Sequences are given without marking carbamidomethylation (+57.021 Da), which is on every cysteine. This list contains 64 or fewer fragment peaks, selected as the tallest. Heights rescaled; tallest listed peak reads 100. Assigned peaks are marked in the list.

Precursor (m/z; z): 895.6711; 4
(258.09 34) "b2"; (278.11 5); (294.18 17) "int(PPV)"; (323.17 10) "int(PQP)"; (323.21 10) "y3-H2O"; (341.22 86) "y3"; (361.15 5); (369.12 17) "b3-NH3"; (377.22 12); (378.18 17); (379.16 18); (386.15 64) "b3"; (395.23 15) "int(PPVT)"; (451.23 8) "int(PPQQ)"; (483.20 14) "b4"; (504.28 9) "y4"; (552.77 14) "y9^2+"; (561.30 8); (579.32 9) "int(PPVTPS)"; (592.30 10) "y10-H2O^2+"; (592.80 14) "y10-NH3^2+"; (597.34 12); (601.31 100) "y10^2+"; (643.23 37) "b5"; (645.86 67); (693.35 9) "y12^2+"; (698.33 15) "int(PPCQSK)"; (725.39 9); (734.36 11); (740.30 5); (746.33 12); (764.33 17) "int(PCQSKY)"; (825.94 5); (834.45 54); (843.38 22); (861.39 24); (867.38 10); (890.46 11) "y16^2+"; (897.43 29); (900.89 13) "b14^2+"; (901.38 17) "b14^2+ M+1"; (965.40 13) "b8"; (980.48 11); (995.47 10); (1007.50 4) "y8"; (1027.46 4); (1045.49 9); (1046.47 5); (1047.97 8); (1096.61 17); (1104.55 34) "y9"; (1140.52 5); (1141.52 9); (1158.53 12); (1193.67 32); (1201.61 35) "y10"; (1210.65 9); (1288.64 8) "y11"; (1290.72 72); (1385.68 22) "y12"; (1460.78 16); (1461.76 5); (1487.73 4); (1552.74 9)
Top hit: CPQPCPPQQCQQKYPPVTPSPPCQSKYPPK (good)
Elemental formula: C156H239N43O46S4 | Theoretical neutral mass: 3578.6567 Da | Protein match: Small proline-rich protein 2A (SPRR2A, P35326) | Observed mass: 3578.655 Da

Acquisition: Organism: Homo sapiens. Experimental condition: material: lung tissue; clinical group: lung squamous cell carcinoma tumor; method: label-free LC-MS/MS, Q Exactive, basic reversed-phase fractionation; fraction: bRPLC fraction 06. The digestion used trypsin. The method of fragmentation was HCD.